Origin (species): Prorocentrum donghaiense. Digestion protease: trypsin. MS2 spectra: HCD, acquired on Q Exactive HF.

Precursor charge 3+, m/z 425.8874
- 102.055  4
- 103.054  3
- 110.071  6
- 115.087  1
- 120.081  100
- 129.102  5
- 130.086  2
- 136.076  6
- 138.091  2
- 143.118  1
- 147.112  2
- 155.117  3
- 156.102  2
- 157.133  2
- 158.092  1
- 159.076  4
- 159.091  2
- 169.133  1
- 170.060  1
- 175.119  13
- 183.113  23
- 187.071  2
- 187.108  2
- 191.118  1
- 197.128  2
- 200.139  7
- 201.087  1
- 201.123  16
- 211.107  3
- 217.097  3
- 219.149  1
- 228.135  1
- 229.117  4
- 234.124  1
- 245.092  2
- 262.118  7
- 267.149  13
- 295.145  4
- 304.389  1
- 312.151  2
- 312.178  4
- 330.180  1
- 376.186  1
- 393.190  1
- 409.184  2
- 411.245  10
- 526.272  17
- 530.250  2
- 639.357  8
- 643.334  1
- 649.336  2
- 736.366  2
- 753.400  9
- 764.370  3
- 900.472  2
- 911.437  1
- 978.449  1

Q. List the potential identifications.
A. EVFFNIDVHR
P(correct): 99%

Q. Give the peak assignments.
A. 175.119 -> y1+, 312.178 -> y2+, 411.245 -> y3+, 526.272 -> y4+, 639.357 -> y5+, 753.400 -> y6+, 900.472 -> y7+, 229.117 -> b2+, 376.186 -> b3+, 158.092 -> y1-NH3+, 736.366 -> y6-NH3+, 211.107 -> b2-H2O+, 102.055 -> a1+, 201.123 -> a2+, 200.139 -> NI-CO internal, 228.135 -> NI internal, 234.124 -> FN-CO internal, 262.118 -> FN internal, 267.149 -> FF-CO internal, 295.145 -> FF internal, 409.184 -> FFN internal, 110.071 -> imm. H, 120.081 -> imm. F

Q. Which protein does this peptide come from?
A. Palmitoyltransferase (PCOR1329_LOCUS16520, A0ABN9R0E9, Prorocentrum cordatum), residues 338 to 347.